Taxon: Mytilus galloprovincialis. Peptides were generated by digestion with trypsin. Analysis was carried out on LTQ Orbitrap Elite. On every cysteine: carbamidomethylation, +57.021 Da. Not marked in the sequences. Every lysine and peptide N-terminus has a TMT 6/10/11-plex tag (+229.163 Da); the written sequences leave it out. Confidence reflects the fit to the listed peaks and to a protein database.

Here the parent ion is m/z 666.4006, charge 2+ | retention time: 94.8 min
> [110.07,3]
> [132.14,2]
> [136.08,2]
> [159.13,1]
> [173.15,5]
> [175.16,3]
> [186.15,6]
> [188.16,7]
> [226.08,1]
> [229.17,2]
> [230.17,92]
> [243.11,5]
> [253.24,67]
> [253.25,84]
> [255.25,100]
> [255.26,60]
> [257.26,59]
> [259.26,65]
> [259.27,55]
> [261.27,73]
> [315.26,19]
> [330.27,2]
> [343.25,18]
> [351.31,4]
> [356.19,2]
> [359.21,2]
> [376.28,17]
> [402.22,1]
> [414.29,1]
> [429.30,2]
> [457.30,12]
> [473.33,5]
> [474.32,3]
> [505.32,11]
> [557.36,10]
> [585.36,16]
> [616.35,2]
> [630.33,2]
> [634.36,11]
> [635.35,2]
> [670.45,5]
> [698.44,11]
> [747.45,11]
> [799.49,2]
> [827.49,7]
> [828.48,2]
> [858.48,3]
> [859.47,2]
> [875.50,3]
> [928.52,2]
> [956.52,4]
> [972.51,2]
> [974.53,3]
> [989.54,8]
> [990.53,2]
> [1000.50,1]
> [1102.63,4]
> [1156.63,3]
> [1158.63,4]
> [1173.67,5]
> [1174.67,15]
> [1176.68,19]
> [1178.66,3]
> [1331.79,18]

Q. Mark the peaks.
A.
* 230.17 = whole tag
* 315.26 = a1
* 343.25 = b1
* 376.28 = y1
* 429.30 = a2
* 457.30 = b2
* 505.32 = y2
* 557.36 = a3
* 585.36 = b3
* 616.35 = y3-H2O
* 634.36 = y3
* 670.45 = a4
* 698.44 = b4
* 747.45 = y4
* 799.49 = a5
* 827.49 = b5
* 858.48 = y5-NH3
* 875.50 = y5
* 956.52 = b6
* 972.51 = y6-NH3
* 989.54 = y6
* 1331.79 = precursor

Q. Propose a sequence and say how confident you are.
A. LNQLEEK
Certainty: fairly high